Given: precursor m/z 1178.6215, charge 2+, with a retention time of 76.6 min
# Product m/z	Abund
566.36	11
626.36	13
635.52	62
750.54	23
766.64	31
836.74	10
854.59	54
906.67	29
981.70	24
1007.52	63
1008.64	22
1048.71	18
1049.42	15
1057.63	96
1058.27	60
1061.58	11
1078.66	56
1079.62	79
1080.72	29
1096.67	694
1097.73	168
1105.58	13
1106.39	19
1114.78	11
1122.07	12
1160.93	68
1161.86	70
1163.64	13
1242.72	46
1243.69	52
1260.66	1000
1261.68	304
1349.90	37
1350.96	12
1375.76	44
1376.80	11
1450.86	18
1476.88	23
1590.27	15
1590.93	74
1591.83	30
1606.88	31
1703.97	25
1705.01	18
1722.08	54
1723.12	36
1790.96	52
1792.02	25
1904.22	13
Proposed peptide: NKPLLSINTDPGVTGVDSSSLNK
Posterior probability: 99%
Elemental formula: C100H170N28O37 | Calculated mass: 2355.2282 Da | Matched intensity: 84% | Backbone bonds with an ion: 9 of 22 | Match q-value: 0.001 | Source protein: Regulator of calcineurin 2 (RCN2, Q12044) | Protein positions: 124-146 | Protein's organism: Saccharomyces cerevisiae
Interpreted peaks: y7 750.54 | y9 906.67 | y10 1007.52 | y13 1260.66 | y14 1375.76 | y15 1476.88 | y16 1590.93 | y21^2+ 1057.63 | b7 766.64 | b9 981.70 | b10 1096.67 | b13 1349.90 | b14 1450.86 | b16 1606.88 | b17 1722.08 | y13-18 1242.72 | y13-17 1243.69 | b10-18 1078.66 | b10-17 1079.62 | y10 M+1 1008.64 | b10-17 M+1 1080.72 | b10 M+1 1097.73 | y13 M+1 1261.68 | b13 M+1 1350.96 | y14 M+1 1376.80 | y16 M+1 1591.83 | b17 M+1 1723.12

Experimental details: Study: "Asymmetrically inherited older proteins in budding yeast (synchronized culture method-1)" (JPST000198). The sample material stems from Saccharomyces cerevisiae. Experimental condition: material: mother cells; treatment: alpha-factor synchronization; time: one cell cycle after G1 release; fraction: fraction 8. The enzyme used for digestion was trypsin. The experiment used LTQ Orbitrap as its mass spectrometer. The fragment scans are low resolution (about ±0.5 m/z).